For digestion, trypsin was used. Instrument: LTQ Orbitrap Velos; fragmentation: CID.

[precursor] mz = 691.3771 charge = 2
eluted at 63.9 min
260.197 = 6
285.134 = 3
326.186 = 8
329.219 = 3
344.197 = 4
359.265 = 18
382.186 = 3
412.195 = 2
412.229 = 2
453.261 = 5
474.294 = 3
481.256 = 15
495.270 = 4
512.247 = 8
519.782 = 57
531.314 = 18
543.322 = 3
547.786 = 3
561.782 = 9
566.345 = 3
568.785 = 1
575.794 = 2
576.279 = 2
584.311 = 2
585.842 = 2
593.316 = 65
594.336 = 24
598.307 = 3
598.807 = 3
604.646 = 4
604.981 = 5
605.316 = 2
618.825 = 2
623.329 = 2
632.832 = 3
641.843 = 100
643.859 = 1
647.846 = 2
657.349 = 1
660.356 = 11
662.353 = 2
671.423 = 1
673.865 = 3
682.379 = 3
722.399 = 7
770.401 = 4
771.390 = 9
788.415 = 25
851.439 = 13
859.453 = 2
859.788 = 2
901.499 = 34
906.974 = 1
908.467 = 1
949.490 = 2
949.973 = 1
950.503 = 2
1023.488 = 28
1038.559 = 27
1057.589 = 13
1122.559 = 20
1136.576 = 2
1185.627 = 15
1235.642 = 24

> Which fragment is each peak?
260.197 y2, 359.265 y3, 474.294 y4, 531.314 y5, 660.356 y6, 788.415 y7, 901.499 y8, 1038.559 y9, 519.782 y9^2, 1185.627 y10, 593.316 y10^2, 641.843 y11^2, 344.197 b3, 481.256 b4, 594.336 b5, 722.399 b6, 851.439 b7, 908.467 b8, 1023.488 b9, 512.247 b9^2, 1122.559 b10, 561.782 b10^2, 1235.642 b11, 770.401 y7-18, 771.390 y7-17, 584.311 y10-18^2, 632.832 y11-18^2, 326.186 b3-18, 453.261 a4, 566.345 a5, 682.379 p-18^2, 285.134 int. FH, 382.186 int. PFH, 495.270 int. PFHL, 623.329 int. PFHLQ

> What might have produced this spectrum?
VPFHLQEGDVIK
Confidence: secure, 99%
Alternative assignments: n/a

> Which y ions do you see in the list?
y2, y3, y4, y5, y6, y7, y8, y9, y10 and y11.

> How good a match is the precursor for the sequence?
Error in ppm: -0.4 (calculated m/z 691.3774).

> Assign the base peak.
m/z 641.843 is labelled y11^2, which refers to the last 11 residues (PFHLQEGDVIK), charge 2+.